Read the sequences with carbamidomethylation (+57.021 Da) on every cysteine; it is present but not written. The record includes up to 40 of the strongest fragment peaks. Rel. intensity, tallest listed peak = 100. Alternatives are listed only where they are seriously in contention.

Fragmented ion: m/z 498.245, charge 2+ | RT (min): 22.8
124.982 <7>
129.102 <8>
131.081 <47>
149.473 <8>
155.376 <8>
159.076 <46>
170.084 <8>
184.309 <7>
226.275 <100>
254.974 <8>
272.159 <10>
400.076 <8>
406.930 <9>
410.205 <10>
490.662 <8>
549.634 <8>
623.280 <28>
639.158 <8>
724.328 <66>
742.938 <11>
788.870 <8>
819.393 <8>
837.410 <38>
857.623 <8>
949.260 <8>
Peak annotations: y(5) (623.280), y(6) (724.328), y(7) (837.410), b(2) (159.076), b(3) (272.159), y(1)-H2O (129.102), y(7)-H2O (819.393), y(7)-H2O(2+) (410.205), a(2) (131.081)
Rank 1: SALTCNTTK [0.90]
Molecular formula: C39H70N12O16S
Monoisotopic mass: 994.4753 Da
Share of listed intensity explained: 54%
Bonds covered: 3 of 8
Protein: DNA-directed RNA polymerase subunit beta'' (rpoC2, Q7PCJ6)
Location: 392-400
Precursor neutral mass: 994.475 Da
Order taken from the database: S1-A2, C5-K9

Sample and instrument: Species listed for the study: Synechocystis sp. PCC 6803 and Chlamydomonas reinhardtii. Experimental condition: extract: co-immunoprecipitation eluate, in-gel trypsin digest. The proteins had been digested by trypsin. Spectra were acquired by HCD fragmentation.